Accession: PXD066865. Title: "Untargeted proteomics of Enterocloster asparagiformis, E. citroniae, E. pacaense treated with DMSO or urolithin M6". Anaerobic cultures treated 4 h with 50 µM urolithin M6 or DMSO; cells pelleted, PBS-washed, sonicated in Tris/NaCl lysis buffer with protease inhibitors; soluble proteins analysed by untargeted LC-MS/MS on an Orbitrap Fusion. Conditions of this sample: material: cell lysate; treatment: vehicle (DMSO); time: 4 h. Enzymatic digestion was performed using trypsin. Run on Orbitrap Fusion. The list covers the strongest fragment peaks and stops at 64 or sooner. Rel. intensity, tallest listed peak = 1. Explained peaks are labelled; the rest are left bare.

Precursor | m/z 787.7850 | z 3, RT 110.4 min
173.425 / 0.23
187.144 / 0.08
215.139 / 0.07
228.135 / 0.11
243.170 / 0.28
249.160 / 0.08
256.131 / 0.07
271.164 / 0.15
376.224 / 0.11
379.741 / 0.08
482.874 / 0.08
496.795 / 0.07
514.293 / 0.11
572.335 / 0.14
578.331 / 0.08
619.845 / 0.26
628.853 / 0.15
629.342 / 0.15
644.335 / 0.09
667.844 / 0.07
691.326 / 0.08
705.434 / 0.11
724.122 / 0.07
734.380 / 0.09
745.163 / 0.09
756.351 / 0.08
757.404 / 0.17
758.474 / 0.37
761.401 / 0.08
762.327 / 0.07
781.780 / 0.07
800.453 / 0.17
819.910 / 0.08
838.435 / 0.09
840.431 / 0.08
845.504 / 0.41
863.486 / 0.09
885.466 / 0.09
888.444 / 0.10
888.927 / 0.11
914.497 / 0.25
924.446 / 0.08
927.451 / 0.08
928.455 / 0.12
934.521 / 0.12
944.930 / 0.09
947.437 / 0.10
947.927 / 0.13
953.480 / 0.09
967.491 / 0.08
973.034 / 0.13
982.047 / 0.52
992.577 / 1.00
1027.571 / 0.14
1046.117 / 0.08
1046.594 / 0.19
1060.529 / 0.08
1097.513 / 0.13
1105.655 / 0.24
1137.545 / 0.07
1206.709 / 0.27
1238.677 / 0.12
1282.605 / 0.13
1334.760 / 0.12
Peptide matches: no peptide assigned
Observed mass: 2360.333 Da